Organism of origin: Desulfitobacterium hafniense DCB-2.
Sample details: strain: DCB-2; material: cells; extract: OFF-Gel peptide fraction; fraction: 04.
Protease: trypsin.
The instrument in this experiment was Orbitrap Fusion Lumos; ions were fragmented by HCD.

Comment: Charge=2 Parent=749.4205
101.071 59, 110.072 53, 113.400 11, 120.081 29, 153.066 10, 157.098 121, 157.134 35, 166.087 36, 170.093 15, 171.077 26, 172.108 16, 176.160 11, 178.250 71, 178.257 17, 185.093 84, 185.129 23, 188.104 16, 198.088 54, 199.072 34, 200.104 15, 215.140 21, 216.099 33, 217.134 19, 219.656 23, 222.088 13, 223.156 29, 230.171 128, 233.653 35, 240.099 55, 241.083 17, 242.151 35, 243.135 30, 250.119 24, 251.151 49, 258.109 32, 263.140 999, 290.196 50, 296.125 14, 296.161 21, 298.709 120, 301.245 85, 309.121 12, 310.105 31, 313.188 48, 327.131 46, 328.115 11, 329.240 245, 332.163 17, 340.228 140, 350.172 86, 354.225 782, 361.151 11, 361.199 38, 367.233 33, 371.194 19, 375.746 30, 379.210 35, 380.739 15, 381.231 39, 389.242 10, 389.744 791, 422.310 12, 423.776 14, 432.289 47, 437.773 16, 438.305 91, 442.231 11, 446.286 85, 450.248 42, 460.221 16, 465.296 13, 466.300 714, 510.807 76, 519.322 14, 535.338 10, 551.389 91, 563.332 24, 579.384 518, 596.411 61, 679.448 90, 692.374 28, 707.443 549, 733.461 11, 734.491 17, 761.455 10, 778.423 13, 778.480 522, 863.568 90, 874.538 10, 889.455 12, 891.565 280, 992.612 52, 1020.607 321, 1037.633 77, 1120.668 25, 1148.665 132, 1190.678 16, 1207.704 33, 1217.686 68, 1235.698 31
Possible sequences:
#1 [+229.1629]-VHLQALEQSPF 0.99
Mods: a TMT 6/10/11-plex tag on the N-terminus; Elemental formula: C66[13C]4H109N16[15N]O19; Precursor error: +5.0 ppm; Cleavages seen: 10 of 10; Precursor neutral mass: 1496.826 Da
What each peak is:
166.087,y1+
263.140,y2+
350.172,y3+
329.240,b1+
466.300,b2+
579.384,b3+
707.443,b4+
778.480,b5+
389.744,b5++
891.565,b6+
446.286,b6++
1020.607,b7+
510.807,b7++
1148.665,b8+
1235.698,b9+
332.163,y3-H2O+
460.221,y4-H2O+
761.455,b5-NH3+
380.739,b5-H2O++
381.231,b5-NH3++
874.538,b6-NH3+
437.773,b6-NH3++
1217.686,b9-H2O+
301.245,a1+
438.305,a2+
551.389,a3+
679.448,a4+
863.568,a6+
992.612,a7+
1120.668,a8+
1207.704,a9+
157.098,internal SP-CO
157.134,internal AL-CO
172.108,internal QA-CO
185.093,internal SP
185.129,internal AL
188.104,internal QS-CO
198.088,internal QS-H2O
200.104,internal QA
215.140,internal LE-CO
216.099,internal QS
223.156,internal HL-CO
240.099,internal EQ-H2O
242.151,internal LQ
243.135,internal LE
251.151,internal HL
258.109,internal EQ
313.188,internal LQA
371.194,internal LEQ
379.210,internal HLQ
442.231,internal QALE
450.248,internal HLQA
101.071,imm Q
110.072,imm H
120.081,imm F
230.171,cleaved tag